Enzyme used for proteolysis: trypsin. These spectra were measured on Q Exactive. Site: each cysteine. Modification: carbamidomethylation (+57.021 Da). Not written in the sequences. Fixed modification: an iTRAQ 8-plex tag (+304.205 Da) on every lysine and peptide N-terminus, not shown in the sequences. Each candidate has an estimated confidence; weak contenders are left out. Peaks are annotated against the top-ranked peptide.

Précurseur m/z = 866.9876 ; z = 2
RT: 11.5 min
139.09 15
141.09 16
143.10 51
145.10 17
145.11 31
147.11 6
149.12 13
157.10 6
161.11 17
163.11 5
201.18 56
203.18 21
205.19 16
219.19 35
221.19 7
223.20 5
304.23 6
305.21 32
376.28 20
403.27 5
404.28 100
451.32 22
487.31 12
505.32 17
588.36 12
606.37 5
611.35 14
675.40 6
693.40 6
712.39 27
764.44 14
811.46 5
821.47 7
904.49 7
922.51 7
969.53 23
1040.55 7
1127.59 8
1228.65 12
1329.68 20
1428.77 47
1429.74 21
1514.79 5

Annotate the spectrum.
| m/z | ion |
|---|---|
| 451.32 | y1 +K |
| 712.39 | y3 +CT |
| 811.46 | y4 +V |
| 1127.59 | y7 +NTT |
| 1228.65 | y8 +T |
| 505.32 | b2 +SI |
| 606.37 | b3 +T |
| 821.47 | b5 +NT |
| 922.51 | b6 +T |
| 487.31 | b2-H2O |
| 588.36 | b3-H2O |
| 904.49 | b6-H2O |
| 305.21 | whole tag |

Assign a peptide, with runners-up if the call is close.
SITNTTVCTK
Confidence in the match: confident, 98%